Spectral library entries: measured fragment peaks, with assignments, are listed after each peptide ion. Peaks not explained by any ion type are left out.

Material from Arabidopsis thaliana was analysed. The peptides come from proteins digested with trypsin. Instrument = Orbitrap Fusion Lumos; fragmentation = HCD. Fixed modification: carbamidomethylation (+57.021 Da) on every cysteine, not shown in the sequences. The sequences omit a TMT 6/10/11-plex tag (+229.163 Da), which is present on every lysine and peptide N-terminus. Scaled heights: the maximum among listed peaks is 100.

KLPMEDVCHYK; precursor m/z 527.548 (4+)
110.0712, 38.3 imm H; 133.0430, 14.0 imm C(cam)
136.0757, 26.1 imm Y; 230.1702, 18.1 intact tag
294.2179, 7.2 b1 2+; 338.7030, 20.3 y3 2+
350.7601, 16.6 b2 2+; 376.2762, 73.4 y1
418.7191, 7.5 y4 2+; 464.8069, 10.6 b4 2+
468.2531, 7.3 y5 2+; 529.3290, 8.9 b5 2+
539.3399, 70.9 y2; 586.8420, 100.0 b6 2+
636.3771, 37.8 b7 2+; 676.3992, 22.2 y3
716.3922, 32.8 b8 2+; 776.4022, 8.5 b9-NH3 2+
836.4290, 6.1 y4
Est. probability: 0.99

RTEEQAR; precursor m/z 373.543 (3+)
112.0872, 24.1 imm R-NH3; 158.0928, 45.0 y1-NH3
175.1194, 100.0 y1; 193.6398, 16.3 b1 2+
229.1301, 19.9 y2-NH3; 231.0981, 8.8 internal-TE
246.1567, 49.6 y2; 308.6854, 29.3 b3 2+
356.2051, 7.6 y3-H2O; 357.1892, 51.1 y3-NH3
428.7241, 9.5 b5-NH3 2+; 437.2363, 42.5 b5 2+
470.2937, 49.2 b2-NH3; 472.7539, 9.4 b6 2+
485.2479, 21.2 y4-H2O; 503.2584, 54.5 y4
599.3362, 42.9 b3-NH3; 614.2903, 14.8 y5-H2O
632.3008, 28.3 y5; 715.3387, 6.9 y6-H2O
728.3786, 15.1 b4-NH3; 733.3486, 39.2 y6
745.4058, 10.8 b4
Est. probability: 0.99

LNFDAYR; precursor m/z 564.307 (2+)
112.0871, 4.8 imm R-NH3; 120.0809, 10.2 imm F
136.0759, 27.9 imm Y; 158.0925, 14.7 y1-NH3
175.1191, 48.9 y1; 230.1704, 65.0 intact tag
315.2596, 9.1 a1; 321.1562, 12.4 y2-NH3
338.1822, 7.1 y2; 343.2546, 20.5 b1
409.2196, 75.1 y3; 457.2971, 12.6 b2
604.3665, 8.4 b3; 719.3915, 100.0 b4
762.4336, 4.9 a5; 785.3561, 15.4 y6
790.4284, 43.7 b5
Est. probability: 0.99